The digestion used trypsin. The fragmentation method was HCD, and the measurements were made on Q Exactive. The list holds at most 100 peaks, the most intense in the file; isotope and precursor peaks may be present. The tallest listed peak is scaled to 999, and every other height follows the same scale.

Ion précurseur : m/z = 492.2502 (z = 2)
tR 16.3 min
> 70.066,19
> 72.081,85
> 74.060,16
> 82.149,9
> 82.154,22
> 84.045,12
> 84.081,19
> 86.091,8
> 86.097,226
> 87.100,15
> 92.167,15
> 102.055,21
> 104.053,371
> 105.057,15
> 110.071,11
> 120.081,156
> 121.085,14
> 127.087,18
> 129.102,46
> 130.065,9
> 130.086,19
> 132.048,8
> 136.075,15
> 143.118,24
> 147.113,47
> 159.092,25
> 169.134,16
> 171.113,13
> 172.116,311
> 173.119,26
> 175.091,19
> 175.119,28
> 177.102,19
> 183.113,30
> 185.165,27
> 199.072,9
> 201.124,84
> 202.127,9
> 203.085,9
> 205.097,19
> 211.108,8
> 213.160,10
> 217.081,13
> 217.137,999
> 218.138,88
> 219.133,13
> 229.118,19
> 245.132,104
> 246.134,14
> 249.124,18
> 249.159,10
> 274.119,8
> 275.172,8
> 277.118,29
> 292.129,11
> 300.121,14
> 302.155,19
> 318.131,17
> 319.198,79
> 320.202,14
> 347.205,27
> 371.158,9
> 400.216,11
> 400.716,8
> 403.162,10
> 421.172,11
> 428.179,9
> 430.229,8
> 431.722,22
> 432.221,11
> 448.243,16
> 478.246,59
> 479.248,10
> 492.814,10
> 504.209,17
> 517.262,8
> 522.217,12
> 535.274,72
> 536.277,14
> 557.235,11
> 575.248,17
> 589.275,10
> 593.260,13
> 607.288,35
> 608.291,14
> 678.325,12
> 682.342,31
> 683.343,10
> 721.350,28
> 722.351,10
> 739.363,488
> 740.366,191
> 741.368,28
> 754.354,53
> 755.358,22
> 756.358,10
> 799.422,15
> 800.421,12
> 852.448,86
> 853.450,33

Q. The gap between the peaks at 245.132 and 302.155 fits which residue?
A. The gap is 57.023, which matches glycine (G), residue mass 57.021.

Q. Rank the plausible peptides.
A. MIGFSETAK
Confidence: 0.99

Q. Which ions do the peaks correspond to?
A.
74.060	T immonium
84.045	E-H2O immonium
84.081	K-NH3 immonium
86.097	L/I immonium
87.100	L/I immonium isotope
102.055	E immonium
104.053	M immonium
105.057	M immonium isotope
120.081	F immonium
121.085	F immonium isotope
129.102	y1-H2O
130.086	y1-NH3
143.118	int. IG-CO
147.113	y1
171.113	int. IG
177.102	int. GF-CO
199.072	int. SE-H2O
201.124	y2-NH3
202.127	y2-NH3 isotope
205.097	int. GF
217.081	int. SE
217.137	a2
218.138	a2 isotope
245.132	b2
246.134	b2 isotope
274.119	int. GFS-H2O
292.129	int. GFS
300.121	int. SET-H2O
302.155	b3
318.131	int. SET
319.198	y3
320.202	y3 isotope
421.172	int. GFSE
430.229	y4-H2O
448.243	y4
517.262	y5-H2O
535.274	y5
536.277	y5 isotope
682.342	y6
683.343	y6 isotope
721.350	y7-H2O
722.351	y7-H2O isotope
739.363	y7
740.366	y7 isotope
741.368	y7 2nd isotope
852.448	y8
853.450	y8 isotope

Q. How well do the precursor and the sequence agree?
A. Error in ppm: +6.6 (calculated m/z 492.2470).

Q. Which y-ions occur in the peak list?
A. y1, y3, y4, y5, y6, y7 and y8.

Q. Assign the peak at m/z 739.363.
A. It is y7 at m/z 739.363: the last 7 residues (GFSETAK), charge 1+.

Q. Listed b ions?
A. b2 and b3.